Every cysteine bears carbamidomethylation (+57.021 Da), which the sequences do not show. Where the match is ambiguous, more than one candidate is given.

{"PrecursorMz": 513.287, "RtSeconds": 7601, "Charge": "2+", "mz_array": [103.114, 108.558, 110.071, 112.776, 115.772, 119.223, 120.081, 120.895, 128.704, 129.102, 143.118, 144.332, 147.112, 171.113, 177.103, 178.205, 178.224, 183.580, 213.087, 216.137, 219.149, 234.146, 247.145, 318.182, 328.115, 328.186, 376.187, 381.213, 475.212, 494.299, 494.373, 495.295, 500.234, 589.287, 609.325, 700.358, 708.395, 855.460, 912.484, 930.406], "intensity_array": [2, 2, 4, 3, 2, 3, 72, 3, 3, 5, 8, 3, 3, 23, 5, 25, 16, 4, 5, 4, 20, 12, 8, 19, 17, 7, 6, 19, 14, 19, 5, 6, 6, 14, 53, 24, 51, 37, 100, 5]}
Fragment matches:
m/z 120.081: Imm-F
m/z 129.102: y1-H2O+
m/z 143.118: a2+
m/z 147.112: y1+
m/z 171.113: b2+
m/z 216.137: y2-H2O+
m/z 219.149: int(FV-CO)
m/z 234.146: y2+
m/z 247.145: int(FV)
m/z 318.182: b3+
m/z 328.186: int(VDL)
m/z 376.187: int(DLF)
m/z 381.213: y3+
m/z 494.299: y4+
m/z 609.325: y5+
m/z 708.395: y6+
m/z 855.460: y7+
m/z 912.484: y8+
Top candidate: LGFVDLFSK
Conf.: almost certain
Modifications: none
Chemical formula: C50H76N10O13
Explained intensity: 73%
Backbone bonds with an ion: 8 of 8
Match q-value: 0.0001
Order taken from the database: none

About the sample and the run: Biological source: Macaca mulatta. Recorded for this sample: material: depleted plasma; health: cortical injury of primary motor cortex; time: 14 days after injury (before second infusion). The proteins underwent trypsin digestion. MS/MS on Orbitrap Fusion Lumos, fragmentation by HCD.